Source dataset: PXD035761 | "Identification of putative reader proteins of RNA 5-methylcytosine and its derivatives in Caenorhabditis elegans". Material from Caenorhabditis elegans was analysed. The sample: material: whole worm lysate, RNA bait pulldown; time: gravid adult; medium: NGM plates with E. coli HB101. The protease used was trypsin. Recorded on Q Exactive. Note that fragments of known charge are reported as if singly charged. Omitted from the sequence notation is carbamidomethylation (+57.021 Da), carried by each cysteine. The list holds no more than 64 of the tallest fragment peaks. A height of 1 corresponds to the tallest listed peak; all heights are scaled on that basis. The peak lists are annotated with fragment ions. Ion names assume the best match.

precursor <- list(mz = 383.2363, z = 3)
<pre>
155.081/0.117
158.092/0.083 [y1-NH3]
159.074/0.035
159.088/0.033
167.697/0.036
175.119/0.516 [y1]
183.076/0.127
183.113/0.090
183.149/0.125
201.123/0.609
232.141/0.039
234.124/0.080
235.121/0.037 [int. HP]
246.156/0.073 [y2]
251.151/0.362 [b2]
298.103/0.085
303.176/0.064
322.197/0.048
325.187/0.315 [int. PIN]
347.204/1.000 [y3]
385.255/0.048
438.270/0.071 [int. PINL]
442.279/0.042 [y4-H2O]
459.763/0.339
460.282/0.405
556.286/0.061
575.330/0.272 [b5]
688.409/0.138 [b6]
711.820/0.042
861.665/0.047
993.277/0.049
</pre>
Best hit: IHPINLLTAR (confident, 99%)
Theoretical neutral mass: 1146.6873 Da
Error: -0.2 ppm
Explained intensity: 54%
Order not shown by the fragments: I1-H2, P3-N5